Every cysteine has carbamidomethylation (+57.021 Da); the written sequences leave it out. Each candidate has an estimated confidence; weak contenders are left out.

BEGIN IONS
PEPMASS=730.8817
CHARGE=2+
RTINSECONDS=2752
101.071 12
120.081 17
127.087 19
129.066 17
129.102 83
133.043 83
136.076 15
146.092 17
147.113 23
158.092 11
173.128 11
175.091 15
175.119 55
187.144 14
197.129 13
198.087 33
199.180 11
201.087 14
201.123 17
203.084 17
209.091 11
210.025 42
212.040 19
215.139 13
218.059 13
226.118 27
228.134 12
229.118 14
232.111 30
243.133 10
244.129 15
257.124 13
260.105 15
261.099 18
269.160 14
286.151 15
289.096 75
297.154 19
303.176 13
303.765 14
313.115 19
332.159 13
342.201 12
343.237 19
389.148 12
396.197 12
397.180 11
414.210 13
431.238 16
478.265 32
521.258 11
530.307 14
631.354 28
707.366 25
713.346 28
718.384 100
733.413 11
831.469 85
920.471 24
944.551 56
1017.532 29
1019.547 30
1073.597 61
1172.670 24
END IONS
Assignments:
175.119,y1 +R
303.176,y2 +Q
431.238,y3 +Q
530.307,y4 +V
631.354,y5 +T
718.384,y6 +S
831.469,y7 +L
944.551,y8 +L
1073.597,y9 +E
1172.670,y10 +V
129.066,b2 +AG
289.096,b3 +C
158.092,y1-NH3
286.151,y2-NH3
414.210,y3-NH3
101.071,a2
261.099,a3
342.201,VEL internal
389.148,CVE internal
133.043,Imm-C(cam)
Sequence: AGCVELLSTVQQR (99%)
Mods: only the fixed ones; Theoretical neutral mass: 1459.7453 Da; Error: +2.4 ppm; Matched intensity: 45%; Backbone bonds with an ion: 11 of 12; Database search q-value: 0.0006; From protein: Calcineurin-like phosphoesterase domain-containing protein (Mpped, Q9VT29); Residues: 233-245; Species: Drosophila melanogaster; Order taken from the database: A1-G2

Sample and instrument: Biological source: Drosophila melanogaster. Sample conditions: extract: affinity pull-down. Peptides were generated by digestion with trypsin. Recorded with HCD fragmentation (instrument: Q Exactive).